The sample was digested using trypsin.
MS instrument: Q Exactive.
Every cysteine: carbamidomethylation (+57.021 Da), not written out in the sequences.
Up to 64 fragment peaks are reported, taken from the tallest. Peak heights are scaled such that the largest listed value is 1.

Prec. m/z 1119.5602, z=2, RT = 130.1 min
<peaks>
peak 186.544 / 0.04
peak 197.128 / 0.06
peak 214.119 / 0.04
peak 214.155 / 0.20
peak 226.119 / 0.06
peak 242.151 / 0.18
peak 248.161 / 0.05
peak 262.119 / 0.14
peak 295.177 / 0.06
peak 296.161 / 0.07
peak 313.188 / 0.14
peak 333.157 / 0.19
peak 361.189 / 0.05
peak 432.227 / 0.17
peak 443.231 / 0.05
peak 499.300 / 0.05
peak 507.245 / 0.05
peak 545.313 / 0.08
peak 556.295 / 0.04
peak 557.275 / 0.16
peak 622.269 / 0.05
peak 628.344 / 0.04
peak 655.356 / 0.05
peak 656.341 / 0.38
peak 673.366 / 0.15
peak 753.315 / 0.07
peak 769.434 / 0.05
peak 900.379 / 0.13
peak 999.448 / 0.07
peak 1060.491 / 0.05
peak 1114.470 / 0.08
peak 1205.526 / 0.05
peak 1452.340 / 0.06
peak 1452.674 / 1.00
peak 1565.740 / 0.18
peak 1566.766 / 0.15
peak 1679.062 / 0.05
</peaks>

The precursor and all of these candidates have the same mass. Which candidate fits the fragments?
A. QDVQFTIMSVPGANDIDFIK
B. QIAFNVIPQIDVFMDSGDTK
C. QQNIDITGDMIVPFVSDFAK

QIAFNVIPQIDVFMDSGDTK, listed as B.

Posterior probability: 99%
Ion assignments: y13+ 1452.674; b6-NH3+ 656.341; a2+ 214.155; internal AFN 333.157; b2+ 242.151; internal AFNV 432.227; b5-NH3+ 557.275; b6+ 673.366; b3+ 313.188; internal FN 262.119; y8+ 900.379; y10+ 1114.470; b3-NH3+ 296.161; y9+ 999.448; y7+ 753.315; b3-H2O+ 295.177; internal PQ 226.119; y5+ 507.245; b4-NH3+ 443.231; y6+ 622.269; b6-H2O+ 655.356; y2+ 248.161; internal FNV 361.189; b5-H2O+ 556.295; internal NV 214.119